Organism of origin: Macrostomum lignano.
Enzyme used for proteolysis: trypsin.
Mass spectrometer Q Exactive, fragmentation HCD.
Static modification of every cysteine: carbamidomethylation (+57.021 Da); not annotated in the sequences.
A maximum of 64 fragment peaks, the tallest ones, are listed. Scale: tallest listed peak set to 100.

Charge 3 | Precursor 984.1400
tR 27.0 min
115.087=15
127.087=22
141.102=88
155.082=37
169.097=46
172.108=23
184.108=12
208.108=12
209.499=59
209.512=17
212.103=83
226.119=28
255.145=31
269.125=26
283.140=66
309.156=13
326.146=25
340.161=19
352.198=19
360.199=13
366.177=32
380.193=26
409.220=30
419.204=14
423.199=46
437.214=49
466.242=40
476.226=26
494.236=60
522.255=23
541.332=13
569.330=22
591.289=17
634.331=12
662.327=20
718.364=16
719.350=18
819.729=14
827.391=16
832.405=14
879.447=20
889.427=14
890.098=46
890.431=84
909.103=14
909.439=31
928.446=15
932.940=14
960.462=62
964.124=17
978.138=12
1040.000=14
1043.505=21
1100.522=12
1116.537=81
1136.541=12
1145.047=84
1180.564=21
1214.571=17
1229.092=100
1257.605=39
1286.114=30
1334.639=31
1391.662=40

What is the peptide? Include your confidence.
APGGPGGPAGPGGRPGGPGPSTGGGPGGGGPGGFGRQ
Confidence: confident

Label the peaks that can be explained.
127.087 [int(PG-CO)]; 141.102 [a2+]; 155.082 [int(PG)]; 169.097 [b2+]; 208.108 [b3-H2O+]; 212.103 [int(PGG)]; 226.119 [b3+]; 255.145 [a4+]; 269.125 [int(GGPG)]; 283.140 [b4+]; 309.156 [int(PGGP)]; 326.146 [int(PGGGG)]; 352.198 [a5+]; 360.199 [y3+]; 366.177 [int(PGGPG)]; 380.193 [b5+]; 409.220 [a6+]; 419.204 [b6-H2O+]; 423.199 [int(PGGPGG)]; 437.214 [b6+]; 466.242 [a7+]; 476.226 [b7-H2O+]; 494.236 [b7+]; 522.255 [y12++]; 591.289 [b8+]; 634.331 [a9+]; 662.327 [b9+]; 718.364 [y7+]; 719.350 [b10+]; 827.391 [y20++]; 832.405 [y9+]; 889.427 [y10+]; 909.103 [y34+++]; 909.439 [y34+++ isotope]; 932.940 [y23++]; 960.462 [y36+++]; 978.138 [parent-H2O+++]; 1043.505 [y12+]; 1100.522 [y13+]; 1116.537 [y27++]; 1136.541 [y28-NH3++]; 1145.047 [y28++]; 1180.564 [y29++]; 1214.571 [y15+]; 1229.092 [y30++]; 1257.605 [y31++]; 1286.114 [y32++]; 1334.639 [y33++]; 1391.662 [y35++]